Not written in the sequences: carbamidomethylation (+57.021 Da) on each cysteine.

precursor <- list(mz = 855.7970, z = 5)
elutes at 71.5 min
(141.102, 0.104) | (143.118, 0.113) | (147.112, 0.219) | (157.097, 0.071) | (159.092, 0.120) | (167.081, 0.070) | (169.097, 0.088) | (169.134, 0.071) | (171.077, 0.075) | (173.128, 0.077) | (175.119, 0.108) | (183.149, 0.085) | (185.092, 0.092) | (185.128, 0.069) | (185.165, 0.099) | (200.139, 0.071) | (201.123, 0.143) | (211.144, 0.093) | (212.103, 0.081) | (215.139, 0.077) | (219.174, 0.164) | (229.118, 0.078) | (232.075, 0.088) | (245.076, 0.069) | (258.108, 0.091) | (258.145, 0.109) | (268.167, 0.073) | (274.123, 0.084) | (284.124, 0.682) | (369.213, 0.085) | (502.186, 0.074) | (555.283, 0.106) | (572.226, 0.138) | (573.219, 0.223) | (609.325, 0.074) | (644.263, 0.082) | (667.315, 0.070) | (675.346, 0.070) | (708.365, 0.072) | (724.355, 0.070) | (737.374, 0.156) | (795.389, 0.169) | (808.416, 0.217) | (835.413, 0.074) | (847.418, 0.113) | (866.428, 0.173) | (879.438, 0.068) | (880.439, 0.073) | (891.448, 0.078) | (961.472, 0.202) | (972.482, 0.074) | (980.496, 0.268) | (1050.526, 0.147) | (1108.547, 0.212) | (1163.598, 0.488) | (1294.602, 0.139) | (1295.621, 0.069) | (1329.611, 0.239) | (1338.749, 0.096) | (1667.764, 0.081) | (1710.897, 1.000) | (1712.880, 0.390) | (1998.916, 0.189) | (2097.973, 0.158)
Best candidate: ECCEK(+14.02)PLLEKSHCIAEVENDEMPADLPSLAADFVESK - 0.15 / ECCEKPLLEK(+14.02)SHCIAEVENDEMPADLPSLAADFVESK - 0.15
Precursor neutral mass: 4273.949 Da
What each peak is (best match):
147.11 y1
609.33 y5
724.36 y6
795.39 y7
866.43 y8
1163.60 y11
1295.62 y24(2+)
1998.92 b16
2097.97 b17

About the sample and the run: Taxonomy: Homo sapiens. Recorded for this sample: material: laser-microdissected glomeruli (FFPE kidney biopsy); clinical group: C3 glomerulonephritis. The sample was digested using trypsin.